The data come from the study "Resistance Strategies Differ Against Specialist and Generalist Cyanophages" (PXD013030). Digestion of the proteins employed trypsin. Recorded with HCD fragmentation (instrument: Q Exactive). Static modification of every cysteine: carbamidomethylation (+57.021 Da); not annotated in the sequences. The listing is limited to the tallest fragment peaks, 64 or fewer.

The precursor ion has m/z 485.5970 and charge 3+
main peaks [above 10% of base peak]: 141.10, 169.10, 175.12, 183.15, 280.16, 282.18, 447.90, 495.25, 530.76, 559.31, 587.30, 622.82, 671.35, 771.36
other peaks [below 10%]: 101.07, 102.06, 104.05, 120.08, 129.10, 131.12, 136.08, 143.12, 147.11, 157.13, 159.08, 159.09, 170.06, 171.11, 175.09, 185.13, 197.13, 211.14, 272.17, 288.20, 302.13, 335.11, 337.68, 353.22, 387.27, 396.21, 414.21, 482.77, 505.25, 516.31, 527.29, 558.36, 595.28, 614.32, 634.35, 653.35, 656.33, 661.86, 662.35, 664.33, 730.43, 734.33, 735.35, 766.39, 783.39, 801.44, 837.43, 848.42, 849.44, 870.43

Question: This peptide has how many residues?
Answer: Number of residues: 13.

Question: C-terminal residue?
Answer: Arginine, written R.

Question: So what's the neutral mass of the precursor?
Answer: Neutral mass: 1453.769 Da; formula: (m/z − 1.00728) × 3.

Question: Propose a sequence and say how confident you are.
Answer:
1. IPALASVEDMRPR 99%

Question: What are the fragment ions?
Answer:
* 447.90 = y12+++
* 622.82 = y11++
* 587.30 = y10++
* 671.35 = y12++
* 280.16 = y4++
* 530.76 = y9++
* 169.10 = internal PA
* 141.10 = internal PA-CO
* 495.25 = y8++
* 282.18 = b3
* 175.12 = y1
* 559.31 = y4
* 183.15 = a2
* 211.14 = b2
* 104.05 = Imm-M
* 272.17 = y2
* 353.22 = internal PALA
* 185.13 = internal AL
* 102.06 = Imm-E
* 157.13 = internal AL-CO
* 337.68 = y5++
* 656.33 = y5-H2O
* 662.35 = y12-H2O++
* 159.08 = internal AS
* 614.32 = y11-NH3++
Likely also present: RQELEDVAELVR (3+), giving y3 387.27, b3 414.21, y4 516.31, b4 527.29, b6 771.36, b7 870.43